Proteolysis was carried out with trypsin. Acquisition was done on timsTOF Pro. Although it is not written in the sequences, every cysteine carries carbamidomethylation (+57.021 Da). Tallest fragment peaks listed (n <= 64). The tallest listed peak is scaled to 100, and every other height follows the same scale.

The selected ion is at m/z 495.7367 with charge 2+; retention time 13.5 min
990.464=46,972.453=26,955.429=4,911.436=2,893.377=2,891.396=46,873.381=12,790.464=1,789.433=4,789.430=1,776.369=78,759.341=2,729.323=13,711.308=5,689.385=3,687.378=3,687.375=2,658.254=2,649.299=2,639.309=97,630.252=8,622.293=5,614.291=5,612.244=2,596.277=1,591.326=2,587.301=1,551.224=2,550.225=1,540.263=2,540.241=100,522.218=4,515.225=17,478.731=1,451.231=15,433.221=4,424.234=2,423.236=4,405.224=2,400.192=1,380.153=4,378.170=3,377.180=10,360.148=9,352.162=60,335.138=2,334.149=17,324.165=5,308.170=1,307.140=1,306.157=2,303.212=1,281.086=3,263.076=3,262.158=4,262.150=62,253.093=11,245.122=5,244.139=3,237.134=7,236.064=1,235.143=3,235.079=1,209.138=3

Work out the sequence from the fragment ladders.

The precursor m/z of 495.7367 at charge 2+ translates to a neutral mass of 989.459 Da.

y series, read from the C-terminus, starting from water plus a proton (19.018):
y2 262.150: +243.132 = possibly D + K, or R + S
y3 377.180: +115.030 = D
y4 540.241: +163.061 = Y
y5 639.309: +99.068 = V
y6 776.369: +137.060 = H
y7 891.396: +115.027 = D
MH+ exceeds the last y ion by 99.07, corresponding to V

b series, N-terminal end first, starting from the mass of a proton (1.007):
b? 352.162: +351.155 = an unresolved gap
b? 451.231: +99.069 = V
b? 614.291: +163.060 = Y
b? 729.323: +115.032 = D
Remainder from the last b ion to MH+ minus water: 243.13 = possibly D + K, or R + S

The steps fix VDHVYD<243.132>, where a mass stands for residues that they leave open.

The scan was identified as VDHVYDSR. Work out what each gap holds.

243.132 = SR (calculated 243.133)
The whole peptide comes to 989.457 Da, against 989.459 measured.

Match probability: 0.99
Interpreted peaks:
- y2, 262.150
- y3, 377.180
- y4, 540.241
- y5, 639.309
- y6, 776.369
- y7, 891.396
- b3, 352.162
- b4, 451.231
- b5, 614.291
- b6, 729.323
- y2-18, 244.139
- y2-17, 245.122
- y3-17, 360.148
- y6-17, 759.341
- y7-18, 873.381
- b3-18, 334.149
- b4-18, 433.221
- b5-18, 596.277
- b6-18, 711.308
- a3, 324.165
- a4, 423.236
- precursor, 990.464
- int(HV-28), 209.138
- int(HV), 237.134
- int(DH), 253.093
- int(DHVY), 515.225